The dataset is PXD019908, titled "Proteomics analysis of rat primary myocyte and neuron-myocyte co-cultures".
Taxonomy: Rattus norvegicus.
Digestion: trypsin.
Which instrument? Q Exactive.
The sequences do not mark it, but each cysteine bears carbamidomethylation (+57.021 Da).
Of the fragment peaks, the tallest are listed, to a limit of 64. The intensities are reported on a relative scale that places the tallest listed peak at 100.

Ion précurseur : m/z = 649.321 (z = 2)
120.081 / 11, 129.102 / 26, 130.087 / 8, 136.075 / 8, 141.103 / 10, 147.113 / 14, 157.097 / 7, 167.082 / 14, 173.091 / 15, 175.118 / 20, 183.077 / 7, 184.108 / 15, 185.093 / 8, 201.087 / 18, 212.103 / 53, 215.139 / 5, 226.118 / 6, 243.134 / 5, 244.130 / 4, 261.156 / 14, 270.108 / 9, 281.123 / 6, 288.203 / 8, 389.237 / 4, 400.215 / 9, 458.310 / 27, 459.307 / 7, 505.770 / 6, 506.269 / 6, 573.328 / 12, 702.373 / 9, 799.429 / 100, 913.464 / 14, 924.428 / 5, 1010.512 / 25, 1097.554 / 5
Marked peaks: 175.118 -> y_1 +R | 288.203 -> y_2 +I | 458.310 -> y_4 +GI | 573.328 -> y_5 +D | 702.373 -> y_6 +E | 799.429 -> y_7 +P | 400.215 -> y_7++ | 913.464 -> y_8 +N | 1010.512 -> y_9 +P | 505.770 -> y_9++ | 1097.554 -> y_10 +S | 201.087 -> b_2 +EA | 183.077 -> b_2-H2O | 270.108 -> b_3-H2O | 173.091 -> a_2 | 157.097 -> internal SP-CO | 167.082 -> internal SP-H2O | 184.108 -> internal PN-CO | 185.093 -> internal SP | 212.103 -> internal PN | 506.269 -> y_9++ isotope
Putative peptide: EASPNPEDGIIR
Confidence: secure, 99%
Modified residues: none
Molecular formula: C54H88N16O21
Calculated monoisotopic mass: 1296.6310 Da
Matched intensity: 74%
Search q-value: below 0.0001
From protein: Plexin-B2 (Plxnb2, A6K7K6)
Order not shown by the fragments: E1-A2, G9-I10